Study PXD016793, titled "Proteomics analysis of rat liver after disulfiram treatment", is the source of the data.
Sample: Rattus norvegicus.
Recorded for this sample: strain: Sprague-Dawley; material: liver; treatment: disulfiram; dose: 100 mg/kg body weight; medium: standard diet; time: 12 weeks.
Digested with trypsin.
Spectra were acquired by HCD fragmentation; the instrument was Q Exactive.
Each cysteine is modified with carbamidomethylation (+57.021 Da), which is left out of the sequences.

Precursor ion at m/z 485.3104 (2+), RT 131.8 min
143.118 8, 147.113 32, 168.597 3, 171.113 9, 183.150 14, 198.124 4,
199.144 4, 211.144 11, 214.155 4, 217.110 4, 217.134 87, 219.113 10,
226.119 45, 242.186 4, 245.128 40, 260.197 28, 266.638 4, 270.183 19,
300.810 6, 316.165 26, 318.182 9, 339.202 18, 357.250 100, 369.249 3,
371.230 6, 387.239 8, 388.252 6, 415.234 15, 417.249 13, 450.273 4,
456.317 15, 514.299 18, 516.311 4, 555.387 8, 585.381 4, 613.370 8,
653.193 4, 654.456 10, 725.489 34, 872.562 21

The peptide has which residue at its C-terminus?
Lysine, written K.

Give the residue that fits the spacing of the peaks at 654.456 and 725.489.
Difference 71.033, in line with alanine (A) (residue mass 71.037).

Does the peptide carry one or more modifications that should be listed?
Negative.

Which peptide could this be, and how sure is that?
PFAVVVPLK [high]

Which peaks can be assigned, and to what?
m/z 147.113: y1
m/z 260.197: y2
m/z 357.250: y3
m/z 456.317: y4
m/z 555.387: y5
m/z 654.456: y6
m/z 725.489: y7
m/z 872.562: y8
m/z 245.128: b2
m/z 316.165: b3
m/z 415.234: b4
m/z 514.299: b5
m/z 613.370: b6
m/z 242.186: y2-H2O
m/z 217.134: a2
m/z 387.239: a4
m/z 143.118: int AV-CO
m/z 171.113: int AV
m/z 183.150: int PL-CO
m/z 199.144: int VV
m/z 211.144: int PL
m/z 219.113: int FA
m/z 270.183: int AVV
m/z 318.182: int FAV
m/z 369.249: int AVVV
m/z 417.249: int FAVV

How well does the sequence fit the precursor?
Calculated m/z: 485.3102; error: +0.4 ppm.

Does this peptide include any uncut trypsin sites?
Count: 0.

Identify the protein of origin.
Beta-2-glycoprotein 1 (Apoh, A6HK92), residues 30 to 38.